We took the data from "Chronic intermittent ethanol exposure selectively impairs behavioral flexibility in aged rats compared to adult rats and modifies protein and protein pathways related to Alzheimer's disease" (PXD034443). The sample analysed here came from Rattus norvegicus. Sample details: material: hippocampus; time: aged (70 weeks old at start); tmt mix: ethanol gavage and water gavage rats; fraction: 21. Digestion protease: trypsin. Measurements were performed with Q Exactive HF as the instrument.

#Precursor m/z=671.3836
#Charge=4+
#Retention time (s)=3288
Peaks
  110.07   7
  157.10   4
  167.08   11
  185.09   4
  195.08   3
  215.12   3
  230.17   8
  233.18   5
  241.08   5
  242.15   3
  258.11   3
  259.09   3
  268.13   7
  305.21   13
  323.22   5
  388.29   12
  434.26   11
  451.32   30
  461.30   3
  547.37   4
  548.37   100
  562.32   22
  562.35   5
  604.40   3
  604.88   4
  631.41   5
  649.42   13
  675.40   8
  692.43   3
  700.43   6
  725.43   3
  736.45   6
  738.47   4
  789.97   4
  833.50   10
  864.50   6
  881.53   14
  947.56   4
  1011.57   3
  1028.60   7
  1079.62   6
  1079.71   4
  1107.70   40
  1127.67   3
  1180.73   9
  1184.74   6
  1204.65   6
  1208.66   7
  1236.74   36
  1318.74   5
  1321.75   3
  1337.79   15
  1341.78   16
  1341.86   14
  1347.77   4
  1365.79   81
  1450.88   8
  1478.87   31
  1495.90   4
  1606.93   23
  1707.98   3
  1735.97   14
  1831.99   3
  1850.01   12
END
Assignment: (tmtpro)-EQLK(tmtpro)EELQENPSTPK(tmtpro) [confident]
Monoisotopic mass: 2681.5057 Da | Explained intensity: 74% | Cleavages seen: 14 of 14 | Protein: Serine/threonine-protein kinase TAO2 (Taok2, Q9JLS3) | Location: 594-608 | Species: Rattus norvegicus | Measured neutral mass: 2681.505 Da | Order not shown by the fragments: none
Peaks accounted for: y2 548.37; b6 1365.79; b4 1107.70; b5 1236.74; b7 1478.87; y1 451.32; b8 1606.93; b2 562.32; a6 1337.79; b9 1735.97; y3 649.42; tag ion 305.21; b10 1850.01; b1 434.26; internal PS-H2O 167.08; y5 833.50; b3 675.40; a7 1450.88; y4 736.45; y8 1204.65; internal EE-H2O 241.08; y3-H2O 631.41; internal K(tmtpro)E 562.35; internal PS 185.09; internal PS-CO 157.10; a4 1079.71; b6-H2O 1347.77; b10-H2O 1831.99; internal EE 259.09; internal QL 242.15; internal QE 258.11; a9 1707.98